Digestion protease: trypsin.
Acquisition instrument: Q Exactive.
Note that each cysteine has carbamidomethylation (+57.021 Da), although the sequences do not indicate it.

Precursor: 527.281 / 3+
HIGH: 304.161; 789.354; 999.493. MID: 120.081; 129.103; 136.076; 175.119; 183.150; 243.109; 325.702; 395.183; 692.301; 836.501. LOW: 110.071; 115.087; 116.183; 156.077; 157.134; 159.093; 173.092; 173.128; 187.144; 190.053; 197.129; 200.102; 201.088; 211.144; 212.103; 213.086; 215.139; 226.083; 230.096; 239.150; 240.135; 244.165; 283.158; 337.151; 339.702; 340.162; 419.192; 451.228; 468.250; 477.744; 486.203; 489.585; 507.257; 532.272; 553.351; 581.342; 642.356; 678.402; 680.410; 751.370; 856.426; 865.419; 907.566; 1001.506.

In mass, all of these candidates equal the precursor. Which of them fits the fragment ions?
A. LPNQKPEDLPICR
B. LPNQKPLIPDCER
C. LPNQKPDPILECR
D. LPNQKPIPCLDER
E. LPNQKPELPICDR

LPNQKPIPCLDER, labeled D. Count of matched b and y ions: 6 for A, 9 for B, 6 for C, 12 for D and 6 for E.

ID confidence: firm
Assigned peaks: 175.119 = y1, 183.150 = a2, 211.144 = b2, 212.103 = PN internal, 243.109 = NQ internal, 304.161 = y2, 339.702 = b6^2+, 340.162 = PNQ internal, 395.183 = y6^2+, 419.192 = y3, 486.203 = PCLD internal, 489.585 = y12^3+, 532.272 = y4, 581.342 = b5, 678.402 = b6, 692.301 = y5, 789.354 = y6, 999.493 = y8